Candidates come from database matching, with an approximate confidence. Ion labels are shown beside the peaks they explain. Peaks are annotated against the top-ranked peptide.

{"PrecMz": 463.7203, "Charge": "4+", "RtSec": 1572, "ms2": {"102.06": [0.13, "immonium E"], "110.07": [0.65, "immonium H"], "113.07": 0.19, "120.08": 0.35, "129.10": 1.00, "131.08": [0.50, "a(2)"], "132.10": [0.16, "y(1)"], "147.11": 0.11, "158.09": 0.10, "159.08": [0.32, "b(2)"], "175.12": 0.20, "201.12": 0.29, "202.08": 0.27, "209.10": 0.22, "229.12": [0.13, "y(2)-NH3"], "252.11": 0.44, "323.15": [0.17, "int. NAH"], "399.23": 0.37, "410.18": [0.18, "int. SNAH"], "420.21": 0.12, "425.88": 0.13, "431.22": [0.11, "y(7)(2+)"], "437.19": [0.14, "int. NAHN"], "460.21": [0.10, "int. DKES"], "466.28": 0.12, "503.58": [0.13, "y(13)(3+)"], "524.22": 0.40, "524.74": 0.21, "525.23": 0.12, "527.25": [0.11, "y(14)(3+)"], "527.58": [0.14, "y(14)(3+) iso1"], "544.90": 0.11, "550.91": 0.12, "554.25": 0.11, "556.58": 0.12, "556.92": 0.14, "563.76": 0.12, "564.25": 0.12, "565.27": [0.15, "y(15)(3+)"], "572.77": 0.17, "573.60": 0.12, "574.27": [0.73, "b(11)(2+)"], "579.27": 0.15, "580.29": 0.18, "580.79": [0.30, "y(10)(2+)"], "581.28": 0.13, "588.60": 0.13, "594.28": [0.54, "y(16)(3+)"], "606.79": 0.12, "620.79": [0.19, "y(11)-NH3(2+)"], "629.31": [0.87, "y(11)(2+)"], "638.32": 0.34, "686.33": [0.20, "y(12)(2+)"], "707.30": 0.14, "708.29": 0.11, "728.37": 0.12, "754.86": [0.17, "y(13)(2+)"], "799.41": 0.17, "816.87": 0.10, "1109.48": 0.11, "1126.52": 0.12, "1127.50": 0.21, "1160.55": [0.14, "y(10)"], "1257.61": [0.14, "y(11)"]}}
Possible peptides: {"ASNAHNPPSDRDKESNI": "confident"}
Mass error: +0.7 ppm | Bond coverage: 10 of 16 | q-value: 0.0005

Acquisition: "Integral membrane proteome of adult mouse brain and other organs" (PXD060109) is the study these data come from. Species of origin: Mus musculus. Experimental condition: genotype: wild type; material: kidney; extract: integral membrane fraction (carbonate-extracted); time: adult. Protease for the digest: trypsin.